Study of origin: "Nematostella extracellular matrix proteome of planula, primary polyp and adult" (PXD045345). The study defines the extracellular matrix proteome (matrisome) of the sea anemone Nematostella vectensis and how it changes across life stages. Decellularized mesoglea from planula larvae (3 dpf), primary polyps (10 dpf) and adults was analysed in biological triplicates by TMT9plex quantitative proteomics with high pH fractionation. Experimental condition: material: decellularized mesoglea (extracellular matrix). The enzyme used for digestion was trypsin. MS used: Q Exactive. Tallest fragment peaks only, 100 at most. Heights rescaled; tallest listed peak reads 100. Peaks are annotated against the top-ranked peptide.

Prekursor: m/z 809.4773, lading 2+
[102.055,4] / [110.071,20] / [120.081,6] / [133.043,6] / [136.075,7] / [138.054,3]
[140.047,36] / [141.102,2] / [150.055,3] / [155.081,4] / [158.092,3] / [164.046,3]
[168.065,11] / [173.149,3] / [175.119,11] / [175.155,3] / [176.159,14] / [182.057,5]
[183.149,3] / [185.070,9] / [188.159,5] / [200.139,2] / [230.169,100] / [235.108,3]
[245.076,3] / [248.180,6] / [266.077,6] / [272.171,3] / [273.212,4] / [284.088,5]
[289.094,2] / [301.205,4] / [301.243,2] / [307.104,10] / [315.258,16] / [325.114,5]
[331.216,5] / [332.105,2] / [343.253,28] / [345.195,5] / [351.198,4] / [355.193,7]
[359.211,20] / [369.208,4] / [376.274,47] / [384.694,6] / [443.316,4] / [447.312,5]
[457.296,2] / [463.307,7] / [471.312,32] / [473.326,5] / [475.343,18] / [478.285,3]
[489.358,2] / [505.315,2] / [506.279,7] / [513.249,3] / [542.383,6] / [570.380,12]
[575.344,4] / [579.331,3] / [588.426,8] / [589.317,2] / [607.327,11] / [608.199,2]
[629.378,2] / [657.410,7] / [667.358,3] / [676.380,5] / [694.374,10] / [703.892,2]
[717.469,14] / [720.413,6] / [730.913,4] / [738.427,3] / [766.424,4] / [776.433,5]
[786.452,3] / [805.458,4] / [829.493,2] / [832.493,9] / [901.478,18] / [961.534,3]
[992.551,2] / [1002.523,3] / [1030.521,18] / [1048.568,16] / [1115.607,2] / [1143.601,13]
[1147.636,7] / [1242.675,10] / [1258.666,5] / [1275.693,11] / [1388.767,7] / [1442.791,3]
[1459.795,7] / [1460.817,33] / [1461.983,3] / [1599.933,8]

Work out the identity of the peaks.
m/z 230.169: intact tag
m/z 376.274: y1
m/z 471.312: b2
m/z 343.253: b1
m/z 1030.521: b7
m/z 475.343: y2
m/z 901.478: b6
m/z 1048.568: y7
m/z 315.258: a1
m/z 717.469: y4
m/z 1143.601: b8
m/z 570.380: b3
m/z 1275.693: y9
m/z 1242.675: b9
m/z 832.493: y5
m/z 588.426: y3
m/z 657.410: b4
m/z 1147.636: y8
m/z 542.383: a3
m/z 1258.666: y9-NH3
m/z 443.316: a2
m/z 102.055: immonium E
m/z 1002.523: a7
m/z 961.534: y6
m/z 786.452: b5
m/z 1115.607: a8
m/z 332.105: int SED

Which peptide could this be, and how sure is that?
[TMT6plex]-IQVSEDEIVK[TMT6plex]
How sure: 99%